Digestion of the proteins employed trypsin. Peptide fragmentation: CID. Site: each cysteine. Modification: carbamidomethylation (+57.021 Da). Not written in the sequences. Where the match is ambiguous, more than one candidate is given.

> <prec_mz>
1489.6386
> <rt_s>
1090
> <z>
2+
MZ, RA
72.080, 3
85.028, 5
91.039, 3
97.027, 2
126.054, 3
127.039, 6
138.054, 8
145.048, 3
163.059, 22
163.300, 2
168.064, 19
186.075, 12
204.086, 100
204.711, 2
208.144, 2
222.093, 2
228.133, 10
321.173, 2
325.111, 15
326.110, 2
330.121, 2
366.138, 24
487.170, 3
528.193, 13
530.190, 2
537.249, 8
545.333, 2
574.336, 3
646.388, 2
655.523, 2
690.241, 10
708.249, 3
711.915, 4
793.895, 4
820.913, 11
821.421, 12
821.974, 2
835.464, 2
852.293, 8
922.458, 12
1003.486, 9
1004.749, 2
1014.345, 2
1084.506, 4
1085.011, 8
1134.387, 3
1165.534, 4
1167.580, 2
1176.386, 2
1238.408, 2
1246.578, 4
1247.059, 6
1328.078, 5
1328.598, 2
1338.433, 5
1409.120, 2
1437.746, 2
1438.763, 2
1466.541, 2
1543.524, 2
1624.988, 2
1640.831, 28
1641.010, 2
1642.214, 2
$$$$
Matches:
- VQVFVTN[Glycan:HexNAc2Hex7]LTDSSK, 0.90
Monoisotopic mass: 2977.2796 Da | Intensity explained: 64% | Neutral mass: 2977.263 Da
Peak identities:
72.080 → immonium V
138.054 → HexNAc fragment
168.064 → HexNAc-2H2O
186.075 → HexNAc-H2O
204.086 → HexNAc
228.133 → b2
321.173 → y3
366.138 → HexHexNAc
528.193 → Hex2HexNAc
537.249 → y5
820.913 → Y1++
821.421 → Y1++ M+1
922.458 → Y2++
1003.486 → Y3++
1084.506 → Y4++
1085.011 → Y4++ M+1
1165.534 → Y5++
1437.746 → Y0
1640.831 → Y1